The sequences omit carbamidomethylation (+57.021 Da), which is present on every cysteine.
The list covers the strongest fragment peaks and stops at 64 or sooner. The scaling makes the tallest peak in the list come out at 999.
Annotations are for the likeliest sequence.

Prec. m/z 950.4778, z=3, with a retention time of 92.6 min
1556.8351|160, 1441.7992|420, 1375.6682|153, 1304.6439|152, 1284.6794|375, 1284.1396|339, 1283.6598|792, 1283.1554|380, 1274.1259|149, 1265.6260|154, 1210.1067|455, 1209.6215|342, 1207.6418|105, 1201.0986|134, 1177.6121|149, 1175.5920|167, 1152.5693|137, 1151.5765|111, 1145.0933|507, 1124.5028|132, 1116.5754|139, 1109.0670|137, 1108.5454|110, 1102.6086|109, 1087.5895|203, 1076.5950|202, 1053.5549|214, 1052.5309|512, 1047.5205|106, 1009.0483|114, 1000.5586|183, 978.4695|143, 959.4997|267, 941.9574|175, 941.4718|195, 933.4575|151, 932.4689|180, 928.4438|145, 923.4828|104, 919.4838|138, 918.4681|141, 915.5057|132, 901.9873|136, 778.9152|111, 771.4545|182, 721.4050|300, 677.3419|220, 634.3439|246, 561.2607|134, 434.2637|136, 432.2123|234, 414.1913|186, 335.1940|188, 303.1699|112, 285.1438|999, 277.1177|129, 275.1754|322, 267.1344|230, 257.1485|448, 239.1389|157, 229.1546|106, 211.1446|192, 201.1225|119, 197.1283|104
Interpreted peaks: {"y3 +STK": 335.1940, "y4 +V": 434.2637, "y6 +AE": 634.3439, "y10": 1102.6086, "y13 +PNK": 1441.7992, "y13²⁺": 721.4050, "y14 +D": 1556.8351, "y14²⁺": 778.9152, "y16²⁺ +FV": 901.9873, "y17²⁺ +D": 959.4997, "y18²⁺ +V": 1009.0483, "y19²⁺ +S": 1052.5309, "y20²⁺ +Q": 1116.5754, "y21²⁺ +G": 1145.0933, "y22²⁺ +E": 1209.6215, "y23²⁺ +F": 1283.1554, "b2 +[+42.0106]-IE": 285.1438, "b3 +F": 432.2123, "b4 +E": 561.2607, "b19²⁺": 1108.5454, "y22-NH3²⁺": 1201.0986, "y23-H2O²⁺": 1274.1259, "b2-H2O": 267.1344, "a2": 257.1485, "internal EF": 277.1177, "y23²⁺ iso1": 1283.6598}
Candidates, best first:
#1 [+42.0106]-IEFEGQSVDFVDPNKQNLIAEVSTK, moderate

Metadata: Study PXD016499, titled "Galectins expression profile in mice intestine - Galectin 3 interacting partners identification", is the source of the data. The sample derives from Mus musculus. Protease used: trypsin. Peptide fragmentation: HCD.